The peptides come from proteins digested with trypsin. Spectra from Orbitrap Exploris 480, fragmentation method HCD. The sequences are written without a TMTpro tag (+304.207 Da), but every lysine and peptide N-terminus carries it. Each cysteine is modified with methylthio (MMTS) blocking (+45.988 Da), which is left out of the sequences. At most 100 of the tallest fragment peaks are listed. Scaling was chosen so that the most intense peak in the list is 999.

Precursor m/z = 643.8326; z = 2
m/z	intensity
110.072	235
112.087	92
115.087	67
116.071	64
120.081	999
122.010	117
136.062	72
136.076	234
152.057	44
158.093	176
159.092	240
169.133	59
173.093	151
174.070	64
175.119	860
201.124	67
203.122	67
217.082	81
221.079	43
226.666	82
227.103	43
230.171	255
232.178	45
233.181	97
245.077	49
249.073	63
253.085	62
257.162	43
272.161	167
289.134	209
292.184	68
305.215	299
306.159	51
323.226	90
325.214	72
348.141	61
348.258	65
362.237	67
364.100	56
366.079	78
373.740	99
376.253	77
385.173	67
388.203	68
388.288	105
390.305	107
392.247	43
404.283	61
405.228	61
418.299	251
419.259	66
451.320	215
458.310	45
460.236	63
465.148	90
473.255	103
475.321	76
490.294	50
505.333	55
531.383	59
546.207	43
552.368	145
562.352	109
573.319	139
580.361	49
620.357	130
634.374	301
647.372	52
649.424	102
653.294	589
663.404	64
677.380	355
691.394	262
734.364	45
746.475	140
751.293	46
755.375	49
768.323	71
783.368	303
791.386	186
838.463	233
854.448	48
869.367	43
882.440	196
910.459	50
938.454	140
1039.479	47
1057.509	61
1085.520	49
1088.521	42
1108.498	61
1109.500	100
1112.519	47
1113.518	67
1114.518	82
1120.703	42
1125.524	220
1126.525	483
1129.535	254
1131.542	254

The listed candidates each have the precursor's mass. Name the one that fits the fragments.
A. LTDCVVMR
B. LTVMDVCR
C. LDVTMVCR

Answer: A
Looking at matched b and y ions, we get 10 for A, 4 for B and 3 for C.

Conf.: 0.99
Assignments: {"immonium R-NH3": 112.087, "y1-NH3": 158.093, "y1": 175.119, "y2-NH3": 289.134, "cleaved tag": 305.215, "y2": 306.159, "int(CVV)": 348.141, "int(DCV)": 364.100, "int(TDC)": 366.079, "y3-NH3": 388.203, "a1": 390.305, "y3": 405.228, "b1": 418.299, "int(TDCV)": 465.148, "b3": 634.374, "y5": 653.294, "y6-NH3": 751.293, "a4": 755.375, "y6": 768.323, "b4": 783.368, "a5": 854.448, "y7": 869.367, "b5": 882.440}